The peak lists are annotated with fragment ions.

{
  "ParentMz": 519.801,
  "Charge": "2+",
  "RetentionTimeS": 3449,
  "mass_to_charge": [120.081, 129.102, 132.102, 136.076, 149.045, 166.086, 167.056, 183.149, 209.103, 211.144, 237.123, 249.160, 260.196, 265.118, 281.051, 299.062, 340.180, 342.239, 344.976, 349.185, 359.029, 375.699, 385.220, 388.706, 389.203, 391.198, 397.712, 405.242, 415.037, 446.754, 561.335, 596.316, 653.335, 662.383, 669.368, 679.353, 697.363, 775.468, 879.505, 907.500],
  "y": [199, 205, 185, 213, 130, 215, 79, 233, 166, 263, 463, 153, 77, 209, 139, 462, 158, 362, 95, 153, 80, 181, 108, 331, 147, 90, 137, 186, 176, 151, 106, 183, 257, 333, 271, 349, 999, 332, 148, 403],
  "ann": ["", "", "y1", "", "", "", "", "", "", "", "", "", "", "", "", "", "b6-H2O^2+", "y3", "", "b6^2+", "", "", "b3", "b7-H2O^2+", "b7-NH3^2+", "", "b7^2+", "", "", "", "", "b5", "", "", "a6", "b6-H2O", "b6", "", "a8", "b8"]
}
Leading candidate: LRDPNTPII (toss-up); alternatively LRDPNTPLL (toss-up)
These differ only by I and L, which have the same mass.

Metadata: Taxonomy: Homo sapiens. The sample: extract: HLA-I bound peptides (immunoprecipitation). These are peptides measured without any protease digest. For these measurements the instrument was Orbitrap Fusion Lumos and fragmentation was done by HCD.